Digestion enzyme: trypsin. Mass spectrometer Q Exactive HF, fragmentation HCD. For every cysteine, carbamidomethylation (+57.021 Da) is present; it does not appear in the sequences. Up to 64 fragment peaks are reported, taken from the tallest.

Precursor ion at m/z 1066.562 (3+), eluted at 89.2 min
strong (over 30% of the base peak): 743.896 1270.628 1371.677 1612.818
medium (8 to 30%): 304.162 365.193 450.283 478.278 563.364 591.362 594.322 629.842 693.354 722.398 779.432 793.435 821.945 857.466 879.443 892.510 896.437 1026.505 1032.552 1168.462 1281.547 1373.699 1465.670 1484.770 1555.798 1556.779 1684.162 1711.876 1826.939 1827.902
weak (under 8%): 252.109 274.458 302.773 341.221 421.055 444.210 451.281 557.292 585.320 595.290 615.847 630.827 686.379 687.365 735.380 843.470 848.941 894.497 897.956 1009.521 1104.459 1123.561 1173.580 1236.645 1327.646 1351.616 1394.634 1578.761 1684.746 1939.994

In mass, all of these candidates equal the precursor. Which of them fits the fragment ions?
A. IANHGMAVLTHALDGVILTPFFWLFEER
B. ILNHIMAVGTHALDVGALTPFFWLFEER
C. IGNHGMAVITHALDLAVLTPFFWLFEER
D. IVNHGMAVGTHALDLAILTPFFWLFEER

B, which is ILNHIMAVGTHALDVGALTPFFWLFEER. Counting the matched b and y ions gives 9 for A, 25 for B, 9 for C and 9 for D.

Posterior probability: 99%
Matched peaks: 1270.628 is y(9); 743.896 is b(14)^2; 1612.818 is y(13); 1371.677 is y(10); 821.945 is b(16)^2; 1484.770 is y(11); 793.435 is b(7); 857.466 is b(17)^2; 478.278 is b(4); 629.842 is b(12)^2; 591.362 is b(5); 594.322 is b(11)^2; 450.283 is a(4); 1555.798 is y(12); 1826.939 is y(15); 879.443 is y(6); 1711.876 is y(14); 892.510 is b(8); 563.364 is a(5); 722.398 is b(6); 693.354 is y(5); 1026.505 is y(7); 365.193 is internal LNH; 304.162 is y(2); 1939.994 is y(16); 585.320 is b(11)-H2O^2; 686.379 is b(13)^2; 1173.580 is y(8); 252.109 is internal NH; 341.221 is b(3); 735.380 is b(14)-NH3^2; 848.941 is b(17)-NH3^2